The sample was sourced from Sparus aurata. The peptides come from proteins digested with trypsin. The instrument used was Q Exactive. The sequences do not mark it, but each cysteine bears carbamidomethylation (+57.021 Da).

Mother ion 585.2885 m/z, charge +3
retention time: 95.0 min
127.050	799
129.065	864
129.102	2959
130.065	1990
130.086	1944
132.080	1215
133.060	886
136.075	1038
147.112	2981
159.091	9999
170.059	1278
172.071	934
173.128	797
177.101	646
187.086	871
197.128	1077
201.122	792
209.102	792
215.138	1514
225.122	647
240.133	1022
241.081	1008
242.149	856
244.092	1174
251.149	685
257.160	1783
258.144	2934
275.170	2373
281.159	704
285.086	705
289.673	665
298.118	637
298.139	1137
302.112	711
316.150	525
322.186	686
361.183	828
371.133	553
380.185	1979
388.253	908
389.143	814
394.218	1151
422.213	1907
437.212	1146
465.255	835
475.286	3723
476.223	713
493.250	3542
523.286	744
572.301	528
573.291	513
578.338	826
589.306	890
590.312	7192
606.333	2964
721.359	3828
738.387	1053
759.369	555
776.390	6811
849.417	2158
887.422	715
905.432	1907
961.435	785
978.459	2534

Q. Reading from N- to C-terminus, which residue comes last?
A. The residue is lysine (K).

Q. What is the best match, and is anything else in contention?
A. GNLHALDQEWDSLQK, high, 99%

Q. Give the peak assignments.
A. 129.102 is y1-H2O, 130.086 is y1-NH3, 147.112 is y1, 159.091 is imm W, 172.071 is b2, 173.128 is int SL-CO, 201.122 is int SL, 209.102 is int HA, 242.149 is int LQ, 244.092 is int DQ, 251.149 is int LH, 257.160 is a3, 258.144 is y2-NH3, 275.170 is y2, 298.139 is int DSL-H2O, 302.112 is int WD, 316.150 is int DSL, 322.186 is int LHA, 361.183 is b7 2+, 371.133 is int WDS-H2O, 380.185 is y6-NH3 2+, 388.253 is y3, 389.143 is int WDS, 394.218 is a4, 422.213 is b4, 437.212 is int HALD, 465.255 is a5, 475.286 is y4, 476.223 is b5-NH3, 493.250 is b5, 572.301 is y5-H2O, 573.291 is y5-NH3, 578.338 is a6, 589.306 is b6-NH3, 590.312 is y5, 606.333 is b6, 721.359 is b7, 759.369 is y6-NH3, 776.390 is y6, 849.417 is b8, 887.422 is y7-H2O, 905.432 is y7, 961.435 is b9-NH3, 978.459 is b9

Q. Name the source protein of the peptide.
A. Desmoplakin b (LOC115591463, A0A671W225), residues 270 to 284.

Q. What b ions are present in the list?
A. b2, b4, b5, b6, b7, b8 and b9.

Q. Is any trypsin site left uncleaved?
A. None were missed.

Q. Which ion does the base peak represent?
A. At m/z 159.091: imm W, corresponding to the immonium ion of tryptophan.